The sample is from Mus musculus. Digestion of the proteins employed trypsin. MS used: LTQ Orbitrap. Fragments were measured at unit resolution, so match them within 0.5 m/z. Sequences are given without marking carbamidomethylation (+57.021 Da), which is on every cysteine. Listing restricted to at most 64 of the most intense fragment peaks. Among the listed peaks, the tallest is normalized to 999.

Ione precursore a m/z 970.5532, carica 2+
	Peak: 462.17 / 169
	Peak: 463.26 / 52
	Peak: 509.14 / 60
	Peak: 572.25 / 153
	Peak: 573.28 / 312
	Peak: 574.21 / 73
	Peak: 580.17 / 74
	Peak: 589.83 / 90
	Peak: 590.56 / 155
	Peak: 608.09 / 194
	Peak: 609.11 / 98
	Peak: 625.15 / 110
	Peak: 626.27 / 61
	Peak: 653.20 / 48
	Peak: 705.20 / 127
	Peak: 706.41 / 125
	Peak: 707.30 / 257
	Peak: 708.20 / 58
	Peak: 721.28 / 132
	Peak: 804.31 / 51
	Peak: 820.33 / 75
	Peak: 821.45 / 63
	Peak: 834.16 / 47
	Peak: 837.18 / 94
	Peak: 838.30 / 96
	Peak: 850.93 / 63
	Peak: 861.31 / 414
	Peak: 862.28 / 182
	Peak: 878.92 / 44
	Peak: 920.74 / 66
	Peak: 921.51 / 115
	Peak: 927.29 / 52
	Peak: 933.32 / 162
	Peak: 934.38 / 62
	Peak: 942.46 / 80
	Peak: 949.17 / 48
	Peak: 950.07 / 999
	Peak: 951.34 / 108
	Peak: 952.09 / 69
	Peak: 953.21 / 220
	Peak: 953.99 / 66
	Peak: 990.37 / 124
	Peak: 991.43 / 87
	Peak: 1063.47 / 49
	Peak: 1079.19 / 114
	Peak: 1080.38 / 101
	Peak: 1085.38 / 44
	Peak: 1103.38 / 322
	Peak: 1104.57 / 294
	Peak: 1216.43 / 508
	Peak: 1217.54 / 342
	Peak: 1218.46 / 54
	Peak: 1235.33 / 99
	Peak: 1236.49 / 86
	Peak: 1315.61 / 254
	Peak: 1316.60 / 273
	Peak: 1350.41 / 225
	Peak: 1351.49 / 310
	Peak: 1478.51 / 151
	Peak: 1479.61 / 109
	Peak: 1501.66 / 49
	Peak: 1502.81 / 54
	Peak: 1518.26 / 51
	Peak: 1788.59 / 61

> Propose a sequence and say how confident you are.
VPAGNWVLIEGVDQPIVK[Label:13C(6)]
Chance of being right: 99%
Runners-up: none in contention

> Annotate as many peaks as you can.
1216.43 is y11; 861.31 is y8; 1217.54 is y11 isotope; 1103.38 is y10; 1315.61 is y12; 1350.41 is b13; 608.09 is b6-NH3; 862.28 is y8 isotope; 462.17 is y4; 933.32 is b9-NH3; 572.25 is y5-H2O; 1478.51 is b14; 705.20 is y6; 990.37 is y9; 625.15 is b6; 1479.61 is b14 isotope; 1235.33 is b12; 609.11 is b6-NH3 isotope; 837.18 is b8; 991.43 is y9 isotope; 1236.49 is b12 isotope; 820.33 is b8-NH3; 920.74 is y17^2+; 934.38 is b9-NH3 isotope; 1502.81 is y13 isotope; 463.26 is y4 isotope; 804.31 is y7; 1501.66 is y13; 1085.38 is y10-H2O

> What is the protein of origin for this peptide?
116 kDa U5 small nuclear ribonucleoprotein component (Eftud2, O08810), residues 543 to 560.

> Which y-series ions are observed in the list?
y4, y6, y7, y8, y9, y10, y11, y12, y13 and y17.

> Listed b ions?
b6, b8, b12, b13 and b14.